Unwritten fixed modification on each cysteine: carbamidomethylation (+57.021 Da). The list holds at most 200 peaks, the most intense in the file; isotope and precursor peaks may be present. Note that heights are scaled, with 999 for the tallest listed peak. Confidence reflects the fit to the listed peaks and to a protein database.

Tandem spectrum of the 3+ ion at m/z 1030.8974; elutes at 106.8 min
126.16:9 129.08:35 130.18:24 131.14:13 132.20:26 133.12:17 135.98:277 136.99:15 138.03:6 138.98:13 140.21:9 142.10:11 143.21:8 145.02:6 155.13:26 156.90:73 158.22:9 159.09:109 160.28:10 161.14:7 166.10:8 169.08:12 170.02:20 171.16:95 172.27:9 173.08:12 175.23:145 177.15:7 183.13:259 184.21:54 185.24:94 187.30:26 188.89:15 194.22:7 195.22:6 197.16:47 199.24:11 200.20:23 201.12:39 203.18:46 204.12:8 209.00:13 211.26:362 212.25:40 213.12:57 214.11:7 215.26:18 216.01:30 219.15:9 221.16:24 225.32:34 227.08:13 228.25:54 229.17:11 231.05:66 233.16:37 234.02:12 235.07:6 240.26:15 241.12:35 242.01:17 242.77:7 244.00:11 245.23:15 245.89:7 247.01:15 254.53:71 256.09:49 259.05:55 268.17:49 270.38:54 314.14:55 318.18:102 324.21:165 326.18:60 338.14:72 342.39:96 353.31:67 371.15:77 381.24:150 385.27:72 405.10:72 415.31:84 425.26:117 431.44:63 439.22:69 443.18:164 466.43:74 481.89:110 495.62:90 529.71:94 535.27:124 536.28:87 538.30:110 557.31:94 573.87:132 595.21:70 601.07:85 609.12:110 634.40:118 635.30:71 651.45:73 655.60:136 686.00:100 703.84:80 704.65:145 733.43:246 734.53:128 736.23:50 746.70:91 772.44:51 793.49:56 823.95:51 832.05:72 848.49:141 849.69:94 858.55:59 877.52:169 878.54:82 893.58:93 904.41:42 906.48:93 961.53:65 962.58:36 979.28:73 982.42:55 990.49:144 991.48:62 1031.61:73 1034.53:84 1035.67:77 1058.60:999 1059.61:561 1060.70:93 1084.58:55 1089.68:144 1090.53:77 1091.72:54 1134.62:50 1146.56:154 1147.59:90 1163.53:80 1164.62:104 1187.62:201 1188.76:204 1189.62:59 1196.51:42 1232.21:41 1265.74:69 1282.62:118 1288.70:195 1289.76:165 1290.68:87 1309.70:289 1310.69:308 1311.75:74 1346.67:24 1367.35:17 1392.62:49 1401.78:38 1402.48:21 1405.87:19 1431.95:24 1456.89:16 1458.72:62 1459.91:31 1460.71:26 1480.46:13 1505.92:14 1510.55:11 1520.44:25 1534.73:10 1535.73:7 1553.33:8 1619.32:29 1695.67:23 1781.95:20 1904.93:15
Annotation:
mz,ion
1058.60,y9
1059.61,y9 isotope
211.26,y3²⁺
1309.70,b12
135.98,imm(Y)
733.43,y6
1187.62,y10
1288.70,y11
877.52,b8
1289.76,y11 isotope
1146.56,b11
175.23,y1
990.49,b9
1089.68,b10
848.49,y7
655.60,b12²⁺
573.87,b11²⁺
734.53,y6 isotope
535.27,y4
634.40,y5
538.30,b4
159.09,imm(W)
318.18,y5²⁺
849.69,y7 isotope
1147.59,b11 isotope
878.54,b8 isotope
703.84,b13²⁺
1090.53,b10 isotope
595.21,b5
439.22,b8²⁺
961.53,y8
991.48,b9 isotope
268.17,y4²⁺
197.16,b2-H2O
1401.78,y12
Putative peptide: ITWHGPGQLVGYPIIGLTEPLDVVNFVR (prob. 99%)
Modified residues: none
Chemical formula: C146H224N36O38
Mass error: +0.0 ppm
Share of listed intensity explained: 45%
Bond coverage: 19 of 27
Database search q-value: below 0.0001
Protein match: Octanoyltransferase (lipB, A0R074)
Residues the ladder does not order: I1-H4, P6-Q8, I14-G16, F26-V27

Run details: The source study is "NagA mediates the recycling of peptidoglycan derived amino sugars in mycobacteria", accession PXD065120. The sample comes from Mycolicibacterium smegmatis. Recorded for this sample: material: whole cells; medium: Middlebrook 7H9; time: mid-exponential phase (OD600 0.8); genotype: nagA deletion mutant. Cleaved with trypsin. These spectra were measured on Orbitrap Fusion. Fragment tolerance: 0.5 m/z.